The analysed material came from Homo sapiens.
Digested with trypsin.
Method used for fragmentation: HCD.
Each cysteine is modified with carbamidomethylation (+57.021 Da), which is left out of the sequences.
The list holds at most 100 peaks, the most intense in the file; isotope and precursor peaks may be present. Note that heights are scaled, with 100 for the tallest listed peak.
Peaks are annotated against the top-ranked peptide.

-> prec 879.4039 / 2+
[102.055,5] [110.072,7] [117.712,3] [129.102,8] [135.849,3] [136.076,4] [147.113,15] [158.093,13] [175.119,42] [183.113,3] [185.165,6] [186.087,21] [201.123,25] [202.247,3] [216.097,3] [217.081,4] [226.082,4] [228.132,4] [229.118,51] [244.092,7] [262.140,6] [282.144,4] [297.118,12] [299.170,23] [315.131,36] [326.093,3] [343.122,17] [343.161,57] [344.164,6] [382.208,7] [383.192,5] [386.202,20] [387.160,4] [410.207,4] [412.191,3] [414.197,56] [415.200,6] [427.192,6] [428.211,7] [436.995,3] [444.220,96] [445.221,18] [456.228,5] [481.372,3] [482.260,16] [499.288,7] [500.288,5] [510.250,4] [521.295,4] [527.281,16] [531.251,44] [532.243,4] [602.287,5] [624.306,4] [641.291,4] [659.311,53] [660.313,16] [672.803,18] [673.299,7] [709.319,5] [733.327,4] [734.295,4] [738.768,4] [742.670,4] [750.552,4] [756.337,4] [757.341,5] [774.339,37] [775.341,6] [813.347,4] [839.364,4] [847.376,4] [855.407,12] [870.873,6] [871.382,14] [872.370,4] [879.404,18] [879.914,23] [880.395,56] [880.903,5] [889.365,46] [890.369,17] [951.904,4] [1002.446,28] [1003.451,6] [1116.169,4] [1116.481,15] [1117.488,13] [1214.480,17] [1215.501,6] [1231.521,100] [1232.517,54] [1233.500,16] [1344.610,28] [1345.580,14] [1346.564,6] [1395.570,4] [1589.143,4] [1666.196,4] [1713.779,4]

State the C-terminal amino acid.
Arginine, written R.

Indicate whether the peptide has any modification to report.
Yes, report deamidation on N6.

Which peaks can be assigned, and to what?
175.119 = y1 | 444.220 = y4 | 531.251 = y5 | 602.287 = y6 | 659.311 = y7 | 774.339 = y8 | 889.365 = y9 | 1002.446 = y10 | 1116.481 = y11 | 1231.521 = y12 | 1344.610 = y13 | 672.803 = y13(2+) | 229.118 = b2 | 343.161 = b3 | 414.197 = b4 | 527.281 = b5 | 158.093 = y1-NH3 | 427.192 = y4-NH3 | 641.291 = y7-H2O | 756.337 = y8-H2O | 1214.480 = y12-NH3 | 510.250 = b5-NH3 | 624.306 = b6-H2O | 201.123 = a2 | 386.202 = a4 | 499.288 = a5 | 879.404 = parent(2+) | 186.087 = int(NA) | 216.097 = int(GAS) | 226.082 = int(EN-H2O) | 228.132 = int(NL) | 244.092 = int(EN) | 297.118 = int(ENA-H2O) | 299.170 = int(NAL) | 315.131 = int(ENA) | 428.211 = int(ENAL) | 102.055 = E immonium | 344.164 = b3 M+1 | 415.200 = b4 M+1 | 445.221 = y4 M+1 | 660.313 = y7 M+1 | 673.299 = y13(2+) M+1 | 775.341 = y8 M+1 | 879.914 = parent(2+) M+1 | 890.369 = y9 M+1 | 1003.451 = y10 M+1 | 1117.488 = y11 M+1 | 1232.517 = y12 M+1

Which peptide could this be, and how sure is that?
VENALN[Deamidated]NLDDGASPGDR
Estimated confidence: 95%

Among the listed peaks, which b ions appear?
b2, b3, b4 and b5.

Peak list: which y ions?
y1, y4, y5, y6, y7, y8, y9, y10, y11, y12 and y13.

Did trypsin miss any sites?
No, none.